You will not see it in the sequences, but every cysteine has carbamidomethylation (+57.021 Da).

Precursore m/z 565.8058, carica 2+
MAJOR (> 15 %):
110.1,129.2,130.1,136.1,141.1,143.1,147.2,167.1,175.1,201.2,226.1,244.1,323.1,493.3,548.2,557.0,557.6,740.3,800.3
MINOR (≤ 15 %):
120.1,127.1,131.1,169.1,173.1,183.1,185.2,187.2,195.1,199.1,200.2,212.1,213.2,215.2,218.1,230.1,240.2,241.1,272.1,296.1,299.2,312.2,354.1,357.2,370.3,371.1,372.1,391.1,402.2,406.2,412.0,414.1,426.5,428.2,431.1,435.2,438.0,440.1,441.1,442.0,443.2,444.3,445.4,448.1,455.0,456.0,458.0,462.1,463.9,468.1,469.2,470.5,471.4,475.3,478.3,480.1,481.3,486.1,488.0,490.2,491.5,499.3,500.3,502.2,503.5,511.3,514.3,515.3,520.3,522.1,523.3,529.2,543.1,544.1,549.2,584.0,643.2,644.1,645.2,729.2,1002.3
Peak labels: 147.2 = y_1 +K, 218.1 = y_2 +A, 402.2 = y_4 +AI, 244.1 = b_2 +KN[Deamidated], 486.1 = b_4 +EI, 729.2 = b_6 +NE, 800.3 = b_7 +A, 129.2 = y_1-H2O, 226.1 = b_2-H2O, 469.2 = b_4-NH3, 557.0 = precursor-H2O++
Best hit: KN[Deamidated]EINEAIAK (95%)
Chemical formula: C48H83N13O18; Intensity explained: 19%

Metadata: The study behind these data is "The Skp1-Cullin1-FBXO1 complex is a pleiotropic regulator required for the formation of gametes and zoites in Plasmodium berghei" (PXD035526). Derived from Plasmodium berghei anka. Fragment m/z values are accurate only to about 0.5.